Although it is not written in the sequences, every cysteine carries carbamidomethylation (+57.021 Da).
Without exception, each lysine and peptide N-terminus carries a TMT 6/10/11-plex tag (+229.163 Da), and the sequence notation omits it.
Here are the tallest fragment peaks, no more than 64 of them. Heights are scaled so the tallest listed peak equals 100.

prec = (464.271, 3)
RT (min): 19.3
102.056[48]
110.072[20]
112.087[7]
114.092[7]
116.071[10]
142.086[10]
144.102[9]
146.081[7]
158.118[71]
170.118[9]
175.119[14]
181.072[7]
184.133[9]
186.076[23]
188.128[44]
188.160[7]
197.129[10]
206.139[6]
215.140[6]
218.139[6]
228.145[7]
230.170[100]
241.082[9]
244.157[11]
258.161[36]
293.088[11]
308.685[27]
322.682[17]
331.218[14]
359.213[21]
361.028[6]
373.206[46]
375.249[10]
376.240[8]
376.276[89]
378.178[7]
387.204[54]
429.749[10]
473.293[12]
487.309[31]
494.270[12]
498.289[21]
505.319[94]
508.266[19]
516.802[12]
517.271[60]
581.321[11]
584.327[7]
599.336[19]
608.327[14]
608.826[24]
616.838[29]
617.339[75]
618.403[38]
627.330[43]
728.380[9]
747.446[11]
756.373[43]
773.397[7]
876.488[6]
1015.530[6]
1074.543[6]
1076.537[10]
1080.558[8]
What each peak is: whole tag 230.17; y2 505.32; y1 376.28; b4^2 387.20; imm E 102.06; b4-NH3 756.37; b3-NH3 627.33; y3 618.40; b2^2 258.16; y2-H2O 487.31; b1 359.21; b2-NH3 498.29; b6^2 508.27; b3^2 322.68; a1 331.22; y6^2 516.80; y4 747.45; y2-H2O^2 244.16; imm R-NH3 112.09; b4 773.40; y5 876.49; b6 1015.53
Best candidate: ERQ(+0.98)EIEK
Estimated confidence: low
Not ruled out: EREEIEK (low)
More than one peptide fits the precursor and some of the fragments.
Observed mass: 1389.791 Da

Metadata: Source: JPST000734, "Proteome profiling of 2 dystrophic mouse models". The sample was sourced from Mus musculus. The sample: strain: C57BL/6 background; material: tibialis anterior muscle; health: mixed: healthy and Duchenne muscular dystrophy models; time: 16 weeks of age; multiplexed genotypes: wild type, mdx, mdx52 (3 mice each); fraction: IEF fraction 48. The proteins underwent trypsin digestion. Fragmentation by HCD; spectra measured on Q Exactive.